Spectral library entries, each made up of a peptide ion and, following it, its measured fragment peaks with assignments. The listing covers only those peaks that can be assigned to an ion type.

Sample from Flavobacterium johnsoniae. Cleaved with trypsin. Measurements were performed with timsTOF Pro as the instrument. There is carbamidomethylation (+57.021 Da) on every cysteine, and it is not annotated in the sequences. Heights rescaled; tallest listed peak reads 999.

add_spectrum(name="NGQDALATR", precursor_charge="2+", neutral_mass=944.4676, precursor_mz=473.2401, peakList=[
    (276.163, 37, "y2"),
    (300.129, 68, "b3"),
    (347.199, 162, "y3"),
    (378.703, 50, "y7-H2O²⁺"),
    (460.287, 370, "y4"),
    (514.301, 45, "y5-NH3"),
    (531.321, 541, "y5"),
    (628.344, 94, "y6-H2O"),
    (646.351, 999, "y6"),
    (670.326, 39, "b7"),
    (757.388, 85, "y7-NH3"),
    (774.413, 166, "y7"),
    (831.428, 216, "y8")
])
Conf.: 99%

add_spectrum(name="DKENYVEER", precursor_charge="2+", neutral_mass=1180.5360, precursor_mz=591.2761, peakList=[
    (244.127, 43, "b2"),
    (304.157, 54, "y2"),
    (433.203, 43, "y3"),
    (525.251, 50, "y8-NH3²⁺"),
    (532.272, 102, "y4"),
    (695.339, 143, "y5"),
    (792.344, 34, "y6-NH3"),
    (809.377, 125, "y6"),
    (938.417, 173, "y7"),
    (989.433, 23, "b8-H2O"),
    (1007.445, 22, "b8"),
    (1181.547, 999, "precursor")
])
Conf.: 99%